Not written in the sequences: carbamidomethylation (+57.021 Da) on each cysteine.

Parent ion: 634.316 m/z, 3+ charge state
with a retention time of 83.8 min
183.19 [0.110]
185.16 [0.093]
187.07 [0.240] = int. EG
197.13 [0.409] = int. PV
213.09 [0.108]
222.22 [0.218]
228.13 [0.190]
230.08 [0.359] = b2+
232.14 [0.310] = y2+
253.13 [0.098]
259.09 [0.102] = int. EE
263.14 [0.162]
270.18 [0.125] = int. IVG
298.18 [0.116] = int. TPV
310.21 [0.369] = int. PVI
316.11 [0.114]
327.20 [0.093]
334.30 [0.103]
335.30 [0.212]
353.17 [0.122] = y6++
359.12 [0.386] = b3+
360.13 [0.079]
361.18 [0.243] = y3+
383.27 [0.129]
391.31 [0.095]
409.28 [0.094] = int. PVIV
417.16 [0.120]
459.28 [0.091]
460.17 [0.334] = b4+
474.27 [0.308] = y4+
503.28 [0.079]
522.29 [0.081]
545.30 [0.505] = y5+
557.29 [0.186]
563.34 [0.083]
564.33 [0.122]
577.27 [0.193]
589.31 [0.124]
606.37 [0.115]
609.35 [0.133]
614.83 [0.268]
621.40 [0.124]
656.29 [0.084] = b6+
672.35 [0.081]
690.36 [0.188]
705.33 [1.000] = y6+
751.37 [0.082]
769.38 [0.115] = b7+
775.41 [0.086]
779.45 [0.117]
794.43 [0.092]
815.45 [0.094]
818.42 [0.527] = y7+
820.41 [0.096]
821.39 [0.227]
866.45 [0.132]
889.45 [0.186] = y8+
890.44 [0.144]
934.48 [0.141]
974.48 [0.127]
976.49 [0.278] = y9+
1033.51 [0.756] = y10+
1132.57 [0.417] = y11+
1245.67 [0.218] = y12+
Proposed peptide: [Carbamyl]-GEETPVIVGSALCALEGR
Match confidence: 0.99
Monoisotopic mass: 1899.9360 Da | Matched intensity: 60% | Source protein: Elongation factor Tu, mitochondrial (TUFM, P49411) | Position in protein: 213-230

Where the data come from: The sample was prepared from Homo sapiens. The sample: strain: BT-474; material: cultured breast cancer cells; extract: full proteome, hydrophilic strong anion exchange fractionation; fraction: 11. The protein sample was treated with trypsin for digestion. The fragments were produced by HCD.